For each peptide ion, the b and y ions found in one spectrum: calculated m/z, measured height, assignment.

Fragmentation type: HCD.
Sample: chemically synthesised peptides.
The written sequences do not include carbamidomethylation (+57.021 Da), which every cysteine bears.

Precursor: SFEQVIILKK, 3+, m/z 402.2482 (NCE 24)
```
147.113; 12 "y1"
194.650; 1 "y3²⁺"
235.108; 36 "b2"
251.192; 8 "y4²⁺"
275.208; 22 "y2"
307.734; 9 "y5²⁺"
357.268; 6 "y6²⁺"
364.150; 9 "b3"
388.292; 39 "y3"
421.297; 12 "y7²⁺"
485.818; 96 "y8²⁺"
492.209; 28 "b4"
501.376; 100 "y4"
559.353; 41 "y9²⁺"
591.277; 28 "b5"
614.460; 48 "y5"
704.361; 4 "b6"
713.528; 28 "y6"
841.587; 6 "y7"
970.630; 1 "y8"
```

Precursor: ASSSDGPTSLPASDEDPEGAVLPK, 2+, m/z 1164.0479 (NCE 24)
```
147.113; 1 "y1"
159.076; 1 "b2"
244.166; 29 "y2"
333.140; 1 "b4"
357.250; 14 "y3"
448.167; 2 "b5"
456.318; 3 "y4"
505.189; 2 "b6"
527.355; 1 "y5"
584.377; 4 "y6"
602.242; 1 "b7"
703.289; 6 "b8"
712.849; 1 "y14²⁺"
713.419; 1 "y7"
769.391; 1 "y15²⁺"
790.321; 8 "b9"
810.472; 22 "y8"
812.907; 1 "y16²⁺"
903.405; 37 "b10"
911.957; 9 "y18²⁺"
925.499; 4 "y9"
940.468; 14 "y19²⁺"
997.981; 2 "y20²⁺"
1000.458; 1 "b11"
1041.497; 1 "y21²⁺"
1054.542; 3 "y10"
1071.495; 3 "b12"
1085.013; 2 "y22²⁺"
1128.529; 1 "y23²⁺"
1158.527; 1 "b13"
1169.568; 4 "y11"
1256.600; 7 "y12"
1273.554; 1 "b14"
1327.638; 2 "y13"
1402.597; 1 "b15"
1424.690; 100 "y14"
1517.624; 4 "b16"
1537.774; 9 "y15"
1614.677; 1 "b17"
1624.807; 5 "y16"
1725.854; 1 "y17"
1743.719; 1 "b18"
1800.741; 1 "b19"
1822.907; 1 "y18"
1871.778; 1 "b20"
1879.928; 1 "y19"
1970.846; 2 "b21"
1994.955; 1 "y20"
```

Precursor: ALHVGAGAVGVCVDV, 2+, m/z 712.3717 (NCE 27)
```
118.086; 7 "y1"
185.128; 1 "b2"
233.113; 40 "y2"
322.187; 10 "b3"
332.182; 14 "y3"
388.724; 4 "b9²⁺"
417.235; 18 "b10²⁺"
421.256; 13 "b4"
466.769; 19 "b11²⁺"
478.277; 6 "b5"
492.212; 38 "y4"
546.785; 31 "b12²⁺"
549.314; 11 "b6"
591.281; 3 "y5"
596.319; 5 "b13²⁺"
606.336; 9 "b7"
648.302; 3 "y6"
653.832; 16 "b14²⁺"
677.373; 46 "b8"
747.371; 4 "y7"
776.441; 69 "b9"
833.463; 58 "b10"
932.531; 100 "b11"
1092.562; 53 "b12"
1191.630; 21 "b13"
1306.657; 7 "b14"
```

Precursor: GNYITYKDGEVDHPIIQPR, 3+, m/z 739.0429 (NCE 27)
```
172.072; 14 "b2"
175.119; 5 "y1"
272.172; 5 "y2"
335.135; 48 "b3"
362.229; 19 "y6²⁺"
400.230; 5 "y3"
430.759; 15 "y7²⁺"
448.219; 10 "b4"
513.314; 11 "y4"
537.806; 6 "y9²⁺"
549.267; 8 "b5"
626.398; 6 "y5"
630.838; 18 "y11²⁺"
688.352; 30 "y12²⁺"
712.330; 4 "b6"
723.451; 100 "y6"
746.839; 22 "b13²⁺"
752.399; 40 "y13²⁺"
833.931; 42 "y14²⁺"
860.510; 14 "y7"
884.455; 99 "y15²⁺"
940.997; 27 "y16²⁺"
955.452; 7 "b8"
975.537; 9 "y8"
1022.529; 8 "y17²⁺"
1141.516; 4 "b10"
1260.670; 6 "y11"
1355.611; 24 "b12"
1375.696; 5 "y12"
1492.670; 7 "b13"
```

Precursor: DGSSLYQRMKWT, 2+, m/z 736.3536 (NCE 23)
```
120.066; 2 "y1"
260.088; 4 "b3"
306.145; 31 "y2"
347.120; 3 "b4"
434.240; 7 "y3"
460.204; 5 "b5"
563.297; 2 "y8²⁺"
565.280; 3 "y4"
583.785; 22 "b10²⁺"
606.813; 9 "y9²⁺"
623.267; 3 "b6"
650.329; 5 "y10²⁺"
676.824; 100 "b11²⁺"
678.840; 41 "y11²⁺"
721.381; 6 "y5"
751.326; 3 "b7"
849.440; 9 "y6"
907.427; 4 "b8"
1012.503; 12 "y7"
1038.467; 9 "b9"
1125.587; 2 "y8"
1166.562; 31 "b10"
```

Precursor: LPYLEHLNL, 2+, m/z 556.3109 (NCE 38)
```
132.102; 31 "y1"
211.144; 61 "b2"
246.145; 43 "y2"
359.229; 6 "y3"
374.207; 75 "b3"
377.200; 35 "b6²⁺"
496.288; 90 "y4"
499.769; 39 "y8²⁺"
616.334; 24 "b5"
625.330; 33 "y5"
738.414; 56 "y6"
753.393; 100 "b6"
866.477; 9 "b7"
901.478; 78 "y7"
998.531; 22 "y8"
```

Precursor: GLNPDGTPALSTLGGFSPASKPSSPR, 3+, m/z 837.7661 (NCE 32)
```
171.113; 31 "b2"
175.119; 13 "y1"
272.172; 7 "y2"
285.156; 15 "b3"
359.204; 3 "y3"
379.711; 2 "y7²⁺"
446.236; 3 "y4"
463.756; 18 "y9²⁺"
507.272; 8 "y10²⁺"
543.289; 60 "y5"
580.807; 2 "y11²⁺"
609.317; 4 "y12²⁺"
637.828; 11 "y13²⁺"
655.305; 8 "b7"
671.383; 8 "y6"
694.370; 7 "y14²⁺"
744.894; 6 "y15²⁺"
758.416; 11 "y7"
788.410; 17 "y16²⁺"
823.394; 2 "b9"
829.453; 5 "y8"
844.952; 11 "y17²⁺"
880.471; 7 "y18²⁺"
926.505; 41 "y9"
928.997; 100 "y19²⁺"
979.521; 6 "y20²⁺"
1008.031; 12 "y21²⁺"
1013.537; 21 "y10"
1065.545; 8 "y22²⁺"
1114.071; 42 "y23²⁺"
1160.606; 6 "y11"
1217.627; 15 "y12"
1274.649; 40 "y13"
1387.733; 8 "y14"
1488.781; 8 "y15"
1575.812; 11 "y16"
1688.897; 2 "y17"
1856.986; 3 "y19"
```

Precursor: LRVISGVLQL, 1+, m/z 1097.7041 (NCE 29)
```
260.160; 4 "y2"
270.192; 4 "b2"
369.261; 4 "b3"
373.245; 2 "y3"
482.345; 7 "b4"
569.377; 4 "b5"
616.366; 5 "y6"
725.467; 5 "b7"
838.551; 7 "b8"
966.609; 22 "b9"
984.620; 100 "y9"
```

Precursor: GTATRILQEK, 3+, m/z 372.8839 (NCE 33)
```
147.113; 59 "y1"
159.076; 27 "b2"
230.114; 3 "b3"
259.153; 3 "y4²⁺"
276.155; 22 "y2"
357.219; 2 "b7²⁺"
393.745; 4 "y6²⁺"
404.214; 8 "y3"
444.269; 54 "y7²⁺"
479.788; 100 "y8²⁺"
487.262; 4 "b5"
517.298; 12 "y4"
530.311; 2 "y9²⁺"
630.382; 7 "y5"
713.430; 8 "b7"
786.483; 5 "y6"
887.531; 2 "y7"
```

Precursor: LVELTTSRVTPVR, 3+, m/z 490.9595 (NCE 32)
```
175.119; 6 "y1"
213.160; 9 "b2"
274.187; 1 "y2"
342.202; 2 "b3"
364.232; 1 "y6²⁺"
371.240; 2 "y3"
407.748; 1 "y7²⁺"
458.272; 3 "y8²⁺"
472.288; 1 "y4"
500.295; 1 "b9²⁺"
508.796; 10 "y9²⁺"
556.334; 1 "b5"
565.338; 19 "y10²⁺"
571.356; 1 "y5"
599.346; 1 "b11²⁺"
629.859; 100 "y11²⁺"
657.382; 1 "b6"
679.394; 21 "y12²⁺"
814.489; 1 "y7"
900.515; 1 "b8"
```

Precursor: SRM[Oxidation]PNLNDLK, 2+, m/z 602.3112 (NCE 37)
```
147.113; 100 "y1"
244.140; 11 "b2"
260.197; 76 "y2"
301.639; 14 "b5²⁺"
375.224; 16 "y3"
391.176; 17 "b3"
415.203; 6 "b7²⁺"
489.267; 11 "y4"
715.356; 15 "b6"
813.446; 13 "y7"
829.398; 3 "b7"
944.425; 40 "b8"
1057.510; 4 "b9"
```

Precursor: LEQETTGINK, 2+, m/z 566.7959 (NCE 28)
```
147.113; 10 "y1"
243.134; 77 "b2"
261.156; 29 "y2"
317.182; 2 "y6²⁺"
371.193; 17 "b3"
374.240; 4 "y3"
431.261; 24 "y4"
445.733; 33 "y8²⁺"
500.235; 8 "b4"
510.254; 8 "y9²⁺"
532.309; 23 "y5"
633.357; 44 "y6"
759.352; 3 "b7"
762.399; 59 "y7"
890.458; 100 "y8"
1019.500; 22 "y9"
```